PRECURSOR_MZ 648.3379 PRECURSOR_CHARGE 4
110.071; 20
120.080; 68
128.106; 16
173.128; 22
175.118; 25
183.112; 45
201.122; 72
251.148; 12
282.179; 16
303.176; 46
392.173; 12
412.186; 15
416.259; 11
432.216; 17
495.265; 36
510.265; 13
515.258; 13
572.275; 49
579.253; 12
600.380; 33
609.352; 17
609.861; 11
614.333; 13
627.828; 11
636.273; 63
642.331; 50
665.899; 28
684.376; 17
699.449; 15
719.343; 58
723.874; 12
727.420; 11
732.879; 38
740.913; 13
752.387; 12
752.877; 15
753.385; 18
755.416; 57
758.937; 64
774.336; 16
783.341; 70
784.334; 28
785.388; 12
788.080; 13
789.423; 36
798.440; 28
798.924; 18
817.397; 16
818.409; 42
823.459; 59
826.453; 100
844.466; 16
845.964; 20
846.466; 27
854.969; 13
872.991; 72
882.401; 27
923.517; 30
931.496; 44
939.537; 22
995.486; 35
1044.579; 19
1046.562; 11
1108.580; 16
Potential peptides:
1. EVAGRFLALEASTHLLVFGM[Oxidation]EQR, almost certain
Modified residues: oxidation on M20; Elemental formula: C115H184N32O34S; Theoretical neutral mass: 2589.3373 Da; Intensity explained: 64%; Bond coverage: 13 of 22; Species: Homo sapiens
Ion assignments:
m/z 110.07: immonium H
m/z 120.08: immonium F
m/z 175.12: y1
m/z 201.12: a2
m/z 251.15: int(HL)
m/z 303.18: y2
m/z 392.17: y6^2
m/z 432.22: y3
m/z 495.27: b5-18
m/z 515.26: y4-64
m/z 572.28: y5-64
m/z 579.25: y4
m/z 636.27: y5
m/z 642.33: b6-18
m/z 719.34: y6-64
m/z 732.88: b14-18^2
m/z 752.88: y13^2
m/z 753.39: y13^2+i
m/z 755.42: b7-18
m/z 783.34: y6
m/z 788.08: y21^3
m/z 789.42: b15-18^2
m/z 817.40: y14^2
m/z 818.41: y7-64
m/z 826.45: b8-18
m/z 844.47: b8
m/z 845.96: b16-18^2
m/z 846.47: b16-17^2
m/z 854.97: b16^2
m/z 882.40: y7
m/z 931.50: y8-64
m/z 939.54: b9-18
m/z 995.49: y8
m/z 1044.58: y9-64
m/z 1108.58: y9

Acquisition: The biological source of the sample is Homo sapiens. Proteins were cut into peptides with trypsin. Fragmentation = HCD.